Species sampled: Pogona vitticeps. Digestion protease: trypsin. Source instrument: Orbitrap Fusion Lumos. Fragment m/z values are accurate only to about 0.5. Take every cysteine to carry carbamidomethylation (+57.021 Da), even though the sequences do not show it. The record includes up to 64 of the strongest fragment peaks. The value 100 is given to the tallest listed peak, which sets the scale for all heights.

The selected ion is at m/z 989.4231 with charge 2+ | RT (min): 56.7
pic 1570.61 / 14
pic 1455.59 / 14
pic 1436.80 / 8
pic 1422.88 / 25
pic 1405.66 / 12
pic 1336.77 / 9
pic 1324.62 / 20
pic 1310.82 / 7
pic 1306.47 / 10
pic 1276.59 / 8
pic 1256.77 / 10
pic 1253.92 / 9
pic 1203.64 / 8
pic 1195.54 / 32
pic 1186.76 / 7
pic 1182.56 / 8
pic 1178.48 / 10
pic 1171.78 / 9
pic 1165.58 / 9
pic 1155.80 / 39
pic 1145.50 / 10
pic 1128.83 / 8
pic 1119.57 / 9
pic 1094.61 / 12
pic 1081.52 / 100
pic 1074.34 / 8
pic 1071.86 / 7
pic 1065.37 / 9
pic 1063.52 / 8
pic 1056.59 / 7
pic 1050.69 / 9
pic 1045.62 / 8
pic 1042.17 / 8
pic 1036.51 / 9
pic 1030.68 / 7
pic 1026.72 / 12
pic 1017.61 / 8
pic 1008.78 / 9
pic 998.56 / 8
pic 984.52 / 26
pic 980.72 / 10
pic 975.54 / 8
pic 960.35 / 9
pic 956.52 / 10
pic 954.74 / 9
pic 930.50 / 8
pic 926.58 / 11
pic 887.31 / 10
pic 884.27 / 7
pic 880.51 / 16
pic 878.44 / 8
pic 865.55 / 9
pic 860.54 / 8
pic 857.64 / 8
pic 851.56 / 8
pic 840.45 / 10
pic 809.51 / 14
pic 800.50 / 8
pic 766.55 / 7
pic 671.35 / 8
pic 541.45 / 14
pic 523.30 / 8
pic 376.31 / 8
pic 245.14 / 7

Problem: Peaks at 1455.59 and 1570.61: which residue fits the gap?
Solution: Here the gap is 115.02, a match for aspartate (D) with its residue mass of 115.03.

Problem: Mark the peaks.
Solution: 245.14 (b2); 523.30 (b4); 541.45 (y9²⁺); 671.35 (y5); 800.50 (y6); 887.31 (y7); 980.72 (prec-H2O²⁺); 984.52 (y8); 1063.52 (y9-H2O); 1074.34 (b9-NH3); 1081.52 (y9); 1178.48 (b10); 1195.54 (y10); 1324.62 (y11); 1455.59 (y12); 1570.61 (y13)

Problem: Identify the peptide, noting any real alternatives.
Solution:
* MLYDMENPPSEEYFGR (confidence 0.99)

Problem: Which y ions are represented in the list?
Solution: y5, y6, y7, y8, y9, y10, y11, y12 and y13.

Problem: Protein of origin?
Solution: Lipoma-preferred partner isoform X1 (LPP, A0ABM5G4A4), residues 392 to 407.